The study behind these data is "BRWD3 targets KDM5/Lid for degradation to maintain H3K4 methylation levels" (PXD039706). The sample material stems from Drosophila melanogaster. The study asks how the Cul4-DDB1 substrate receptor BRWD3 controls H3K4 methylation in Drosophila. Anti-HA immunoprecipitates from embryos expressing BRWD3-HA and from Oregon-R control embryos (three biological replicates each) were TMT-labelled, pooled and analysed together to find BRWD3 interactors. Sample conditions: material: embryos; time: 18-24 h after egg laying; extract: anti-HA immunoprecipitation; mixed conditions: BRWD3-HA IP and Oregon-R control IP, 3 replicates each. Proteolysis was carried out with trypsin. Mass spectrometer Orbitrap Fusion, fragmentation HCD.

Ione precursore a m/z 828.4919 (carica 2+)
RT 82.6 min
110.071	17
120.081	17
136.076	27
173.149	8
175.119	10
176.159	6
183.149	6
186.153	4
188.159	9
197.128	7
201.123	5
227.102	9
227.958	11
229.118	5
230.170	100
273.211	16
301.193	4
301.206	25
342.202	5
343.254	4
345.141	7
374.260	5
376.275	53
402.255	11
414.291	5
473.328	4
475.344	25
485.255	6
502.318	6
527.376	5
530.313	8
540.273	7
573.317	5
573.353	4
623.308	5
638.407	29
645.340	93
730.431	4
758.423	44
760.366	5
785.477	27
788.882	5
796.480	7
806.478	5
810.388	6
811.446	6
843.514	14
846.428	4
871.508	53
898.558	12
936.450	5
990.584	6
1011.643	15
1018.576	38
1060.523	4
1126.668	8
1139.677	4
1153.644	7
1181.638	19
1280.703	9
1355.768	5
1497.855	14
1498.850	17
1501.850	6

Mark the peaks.
tag ion (230.17); b(4) (645.34); b(6) (871.51); y(1) (376.28); b(5) (758.42); b(7) (1018.58); y(3) (638.41); Y immonium (136.08); y(4) (785.48); b(1) (301.21); y(2) (475.34); b(8) (1181.64); F immonium (120.08); a(1) (273.21); y(6) (1011.64); a(6) (843.51); y(5) (898.56); b(2) (402.26); b(9) (1280.70); b(3) (530.31); y(7) (1126.67); int. TQD (345.14); a(8) (1153.64); a(7) (990.58); a(3) (502.32); y(9) (1355.77); a(2) (374.26); int. DL-CO (201.12); int. DLL (342.20); int. DL (229.12); a(5) (730.43)

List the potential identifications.
[+229.1629]-ATQDLLFYVK[+229.1629]
Match confidence: secure